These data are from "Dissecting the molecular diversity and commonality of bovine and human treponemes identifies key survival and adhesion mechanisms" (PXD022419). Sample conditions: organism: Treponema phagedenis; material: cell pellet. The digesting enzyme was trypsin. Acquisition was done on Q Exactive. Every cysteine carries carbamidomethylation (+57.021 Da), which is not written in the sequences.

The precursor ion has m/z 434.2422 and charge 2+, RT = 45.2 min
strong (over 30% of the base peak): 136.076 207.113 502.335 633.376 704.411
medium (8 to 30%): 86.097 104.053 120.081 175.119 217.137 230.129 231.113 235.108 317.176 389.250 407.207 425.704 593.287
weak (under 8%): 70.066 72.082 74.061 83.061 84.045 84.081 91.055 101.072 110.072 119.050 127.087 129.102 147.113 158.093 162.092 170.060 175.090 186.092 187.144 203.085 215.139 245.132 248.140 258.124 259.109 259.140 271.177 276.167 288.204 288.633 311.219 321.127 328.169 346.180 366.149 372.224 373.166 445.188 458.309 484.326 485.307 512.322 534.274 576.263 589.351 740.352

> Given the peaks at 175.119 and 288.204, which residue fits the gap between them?
The difference is 113.085, which corresponds to leucine or isoleucine (L/I), residue mass 113.084.

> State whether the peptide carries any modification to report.
None to report.

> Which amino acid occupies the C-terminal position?
Arginine (R)

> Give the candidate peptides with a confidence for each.
* YAMITLR [0.99]

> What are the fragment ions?
immonium T at 74.061 | immonium L/I at 86.097 | immonium M at 104.053 | immonium Y at 136.076 | y1-NH3 at 158.093 | int. AM-CO at 175.090 | y1 at 175.119 | int. IT-CO at 187.144 | int. AM at 203.085 | a2 at 207.113 | int. IT at 215.139 | int. MI-CO at 217.137 | b2 at 235.108 | int. MI at 245.132 | y2-NH3 at 271.177 | y2 at 288.204 | int. MIT-H2O at 328.169 | int. MIT at 346.180 | b3 at 366.149 | y3-NH3 at 372.224 | y3 at 389.250 | y4-H2O at 484.326 | y4-NH3 at 485.307 | y4 at 502.335 | y5 at 633.376 | y6 at 704.411

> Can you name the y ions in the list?
y1, y2, y3, y4, y5 and y6.

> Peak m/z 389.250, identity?
m/z 389.250 represents y3, namely the last 3 residues (TLR), charge 1+.